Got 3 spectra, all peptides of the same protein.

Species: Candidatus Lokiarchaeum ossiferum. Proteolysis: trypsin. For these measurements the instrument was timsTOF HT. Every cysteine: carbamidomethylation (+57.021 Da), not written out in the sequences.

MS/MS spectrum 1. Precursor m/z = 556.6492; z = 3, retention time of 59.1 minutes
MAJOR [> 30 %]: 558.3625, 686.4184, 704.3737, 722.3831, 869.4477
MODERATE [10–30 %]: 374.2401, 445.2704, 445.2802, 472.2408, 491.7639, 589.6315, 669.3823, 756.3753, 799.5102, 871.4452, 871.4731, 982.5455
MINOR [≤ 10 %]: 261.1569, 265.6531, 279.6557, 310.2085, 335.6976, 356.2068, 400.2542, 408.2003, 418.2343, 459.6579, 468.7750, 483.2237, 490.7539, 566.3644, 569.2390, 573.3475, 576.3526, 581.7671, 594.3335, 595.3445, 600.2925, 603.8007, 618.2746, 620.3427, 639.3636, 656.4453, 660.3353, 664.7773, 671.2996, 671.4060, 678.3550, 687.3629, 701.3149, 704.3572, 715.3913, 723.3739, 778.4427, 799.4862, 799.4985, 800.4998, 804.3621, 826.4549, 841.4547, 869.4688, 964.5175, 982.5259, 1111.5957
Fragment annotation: 686.4184 = y7, 558.3625 = y6, 722.3831 = b6, 869.4477 = b7, 704.3737 = b6-H2O, 374.2401 = y4, 491.7639 = b8 2+, 445.2802 = y5, 669.3823 = y7-NH3, 472.2408 = internal QLTE, 982.5259 = b8, 400.2542 = y8 2+, 841.4547 = a7, 799.4985 = y8, 964.5175 = b8-H2O, 261.1569 = y3
Likeliest peptide: IHQLTEFLQIAIGGK (prob. 0.99)

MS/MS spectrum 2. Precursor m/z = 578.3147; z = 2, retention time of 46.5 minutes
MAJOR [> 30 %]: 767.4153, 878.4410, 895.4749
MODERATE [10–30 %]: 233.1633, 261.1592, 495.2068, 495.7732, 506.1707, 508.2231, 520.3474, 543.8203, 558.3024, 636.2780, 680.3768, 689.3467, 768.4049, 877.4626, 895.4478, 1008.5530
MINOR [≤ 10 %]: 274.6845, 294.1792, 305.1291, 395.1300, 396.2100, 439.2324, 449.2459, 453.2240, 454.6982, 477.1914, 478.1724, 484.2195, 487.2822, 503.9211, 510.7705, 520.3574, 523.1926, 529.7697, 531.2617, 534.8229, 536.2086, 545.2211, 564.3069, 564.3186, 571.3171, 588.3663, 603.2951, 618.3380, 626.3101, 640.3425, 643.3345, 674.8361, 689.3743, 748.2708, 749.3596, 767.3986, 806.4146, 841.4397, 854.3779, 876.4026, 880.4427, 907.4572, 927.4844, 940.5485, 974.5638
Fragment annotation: 895.4749 = y7, 878.4410 = y7-NH3, 767.4153 = y6, 680.3768 = y5, 1008.5530 = y8, 636.2780 = b5, 233.1633 = a2, 261.1592 = b2, 508.2231 = internal SCFL, 877.4626 = y7-H2O, 520.3474 = y4, 495.7732 = y8-H2O 2+, 439.2324 = y7-H2O 2+, 523.1926 = internal QSCF
Likeliest peptide: FIQSCFLIK (prob. 0.99)

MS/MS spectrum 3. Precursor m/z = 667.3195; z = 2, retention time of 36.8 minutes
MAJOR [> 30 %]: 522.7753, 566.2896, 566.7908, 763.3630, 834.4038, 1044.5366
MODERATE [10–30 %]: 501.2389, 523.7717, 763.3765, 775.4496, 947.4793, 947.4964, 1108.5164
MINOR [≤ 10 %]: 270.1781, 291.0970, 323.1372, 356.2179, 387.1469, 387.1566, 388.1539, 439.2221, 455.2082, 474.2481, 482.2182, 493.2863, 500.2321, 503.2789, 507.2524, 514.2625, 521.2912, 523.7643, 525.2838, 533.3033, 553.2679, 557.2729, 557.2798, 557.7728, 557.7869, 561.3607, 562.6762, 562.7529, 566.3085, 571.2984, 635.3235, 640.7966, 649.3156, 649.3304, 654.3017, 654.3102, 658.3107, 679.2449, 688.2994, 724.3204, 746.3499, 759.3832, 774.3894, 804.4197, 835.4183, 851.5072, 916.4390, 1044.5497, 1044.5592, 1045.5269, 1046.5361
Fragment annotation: 522.7753 = y9 2+, 834.4038 = y7, 566.7908 = y10 2+ iso1, 763.3630 = y6, 566.2896 = y10 2+, 1044.5366 = y9, 947.4793 = y8, 557.7869 = y10-H2O 2+ iso1, 557.2798 = y10-H2O 2+, 658.3107 = prec-H2O 2+, 387.1469 = b4, 474.2481 = y8 2+, 649.3156 = y5, 500.2321 = b5, 514.2625 = y9-NH3 2+, 557.7728 = y10-NH3 2+, 654.3102 = internal PLANEE, 482.2182 = b5-H2O, 746.3499 = y6-NH3, 553.2679 = b6-H2O
Likeliest peptide: SDSPLANEEMLK (prob. 0.99)

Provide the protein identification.
PhzF family phenazine biosynthesis protein (NEF87_003859, A0ABY6HVN8).

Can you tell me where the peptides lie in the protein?
SDSPLANEEMLK (25-36), FIQSCFLIK (43-51), IHQLTEFLQIAIGGK (261-275).

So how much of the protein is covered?
36 of its 285 residues (13%).